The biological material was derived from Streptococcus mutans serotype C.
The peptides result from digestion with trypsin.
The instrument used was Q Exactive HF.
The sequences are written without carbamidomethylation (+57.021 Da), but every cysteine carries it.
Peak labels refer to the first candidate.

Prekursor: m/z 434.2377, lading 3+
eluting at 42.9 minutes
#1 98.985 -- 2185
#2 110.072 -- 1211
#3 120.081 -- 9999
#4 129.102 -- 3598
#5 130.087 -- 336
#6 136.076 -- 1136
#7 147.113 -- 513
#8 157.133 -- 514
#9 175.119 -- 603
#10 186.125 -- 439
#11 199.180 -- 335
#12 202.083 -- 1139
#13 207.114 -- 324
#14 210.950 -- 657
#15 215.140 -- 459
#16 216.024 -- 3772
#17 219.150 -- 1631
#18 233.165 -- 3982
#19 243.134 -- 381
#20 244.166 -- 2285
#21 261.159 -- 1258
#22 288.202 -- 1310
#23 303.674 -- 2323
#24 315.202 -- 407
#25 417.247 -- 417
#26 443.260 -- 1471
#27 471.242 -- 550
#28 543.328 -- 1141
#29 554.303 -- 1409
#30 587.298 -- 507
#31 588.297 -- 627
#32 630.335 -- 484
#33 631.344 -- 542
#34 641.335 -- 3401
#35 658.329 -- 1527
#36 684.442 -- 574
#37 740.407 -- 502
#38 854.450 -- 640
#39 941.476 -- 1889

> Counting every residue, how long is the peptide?
Peptide length = 11 residues.

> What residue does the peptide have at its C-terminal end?
R, that is, arginine.

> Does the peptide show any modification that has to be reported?
No modification to report.

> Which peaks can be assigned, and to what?
mz,ion
175.119,y1 +R
288.202,y2 +L
417.247,y3 +E
554.303,y4 +H
641.335,y5 +S
740.407,y6 +V
854.450,y7 +N
941.476,y8 +S
471.242,y8²⁺
261.159,b2 +LF
233.165,a2
202.083,int. SN
215.140,int. EL-CO
243.134,int. EL
110.072,immonium H
120.081,immonium F

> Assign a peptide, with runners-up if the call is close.
LFVSNVSHELR
Estimated probability: 99%

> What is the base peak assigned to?
m/z 120.081 = immonium F; the immonium ion of phenylalanine.